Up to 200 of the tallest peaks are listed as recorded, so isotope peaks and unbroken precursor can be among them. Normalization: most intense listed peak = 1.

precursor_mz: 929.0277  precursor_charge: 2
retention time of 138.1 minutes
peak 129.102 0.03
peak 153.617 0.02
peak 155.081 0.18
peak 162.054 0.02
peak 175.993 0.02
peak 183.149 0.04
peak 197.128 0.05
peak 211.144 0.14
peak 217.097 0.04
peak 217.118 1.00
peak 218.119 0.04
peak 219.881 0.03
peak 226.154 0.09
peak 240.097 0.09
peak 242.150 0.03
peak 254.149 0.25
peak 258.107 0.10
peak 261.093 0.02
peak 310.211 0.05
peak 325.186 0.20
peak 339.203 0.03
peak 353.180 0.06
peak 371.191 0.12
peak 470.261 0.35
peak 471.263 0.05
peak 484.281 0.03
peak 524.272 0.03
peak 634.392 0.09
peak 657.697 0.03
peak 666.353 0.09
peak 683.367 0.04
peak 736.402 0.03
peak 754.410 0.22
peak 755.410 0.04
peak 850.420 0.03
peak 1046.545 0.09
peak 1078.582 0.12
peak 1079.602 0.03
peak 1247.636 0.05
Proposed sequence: QILGEAAAPVQPLVPGVPT - 90%
Error: +0.1 ppm
Explained intensity: 85%
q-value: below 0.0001
Measured neutral mass: 1856.041 Da
Stretches of unproven order: Q1-I2, L3-A7, P9-Q11, P12-V14, P15-V17, P18-T19
Marked peaks:
  217.118 y2
  470.261 y5
  242.150 b2
  683.367 b7
  754.410 b8
  1078.582 b11
  524.272 b5-NH3
  666.353 b7-NH3
  736.402 b8-H2O
  155.081 PG internal
  183.149 PL-CO internal
  197.128 PV internal
  211.144 PL internal
  240.097 GEA-H2O internal
  254.149 VPG internal
  258.107 GEA internal
  310.211 PLV internal
  325.186 PVQ internal
  339.203 QPL internal
  371.191 LGEA internal
  634.392 PVQPLV internal
  218.119 y2 M+1
  471.263 y5 M+1
  755.410 b8 M+1

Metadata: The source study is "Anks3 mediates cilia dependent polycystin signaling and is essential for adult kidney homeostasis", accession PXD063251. The sample derives from Mus musculus. The study asks how Anks3 mediates cilia-dependent polycystin signaling in the kidney. Anks3 was immunoprecipitated from primary kidney cell cultures of an inducible Pkd1 conditional mouse line, with (Pkd1 knockout) or without (wild type) in vitro doxycycline induction, three mice each. The Anks3 interactors and phosphorylation changes were compared by label-free proteomics. Conditions of this sample: strain: Pkd1 flox/flox; Pax8rtTA; TetOCre; material: primary kidney cell culture; extract: anti-Anks3 immunoprecipitate, 75 kDa gel band. The proteins were cleaved with trypsin. Measured on Q Exactive Plus.